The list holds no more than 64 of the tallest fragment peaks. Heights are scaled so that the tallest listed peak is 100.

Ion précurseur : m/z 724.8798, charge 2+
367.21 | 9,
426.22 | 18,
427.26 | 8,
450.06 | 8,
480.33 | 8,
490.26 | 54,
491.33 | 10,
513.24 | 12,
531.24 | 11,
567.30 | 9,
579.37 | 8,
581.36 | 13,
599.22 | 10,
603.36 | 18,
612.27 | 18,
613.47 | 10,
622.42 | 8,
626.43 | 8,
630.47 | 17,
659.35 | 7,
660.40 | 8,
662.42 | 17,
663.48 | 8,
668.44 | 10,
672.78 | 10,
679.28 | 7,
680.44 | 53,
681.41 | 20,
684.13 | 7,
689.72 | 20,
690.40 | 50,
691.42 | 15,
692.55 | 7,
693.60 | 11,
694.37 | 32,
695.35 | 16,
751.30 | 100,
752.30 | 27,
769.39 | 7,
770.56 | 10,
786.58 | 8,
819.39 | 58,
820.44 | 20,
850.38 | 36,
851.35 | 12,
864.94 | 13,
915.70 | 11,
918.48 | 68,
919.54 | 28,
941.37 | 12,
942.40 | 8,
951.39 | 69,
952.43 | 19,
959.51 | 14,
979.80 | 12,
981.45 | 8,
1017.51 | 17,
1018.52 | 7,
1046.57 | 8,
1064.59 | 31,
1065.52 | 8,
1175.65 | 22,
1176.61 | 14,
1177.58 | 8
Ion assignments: 579.37 is y5, 694.37 is y6, 751.30 is y7, 850.38 is y8, 951.39 is y9, 1064.59 is y10, 1177.58 is y11, 1046.57 is y10-H2O, 367.21 is b4-H2O, 480.33 is b5-H2O, 581.36 is b6-H2O, 680.44 is b7-H2O, 981.45 is b10-H2O, 681.41 is b7-H2O iso1, 695.35 is y6 iso1, 752.30 is y7 iso1, 851.35 is y8 iso1, 952.43 is y9 iso1, 1065.52 is y10 iso1
Candidates:
#1 AVTILTVGDESSEK - 0.99
Calculated mass: 1447.7406 Da
Intensity explained: 40%
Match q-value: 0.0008
Termini: one end was not made by the enzyme
Stretches of unproven order: A1-T3, E10-K14

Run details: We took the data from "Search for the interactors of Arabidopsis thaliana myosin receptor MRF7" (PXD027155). The sample was taken from Arabidopsis thaliana. The sample: strain: Col-0; material: whole seedlings; genotype: overexpression of GFP-ΔMRF7 (lacking DUF593); treatment: GFP-Trap pull-down; time: 2 weeks; medium: half-strength MS agar; extract: GFP-Trap co-immunoprecipitate, in-gel trypsin digest. Enzyme used for proteolysis: trypsin. Spectra were recorded on LTQ Orbitrap Velos using CID fragmentation. Fragment m/z values are accurate only to about 0.5.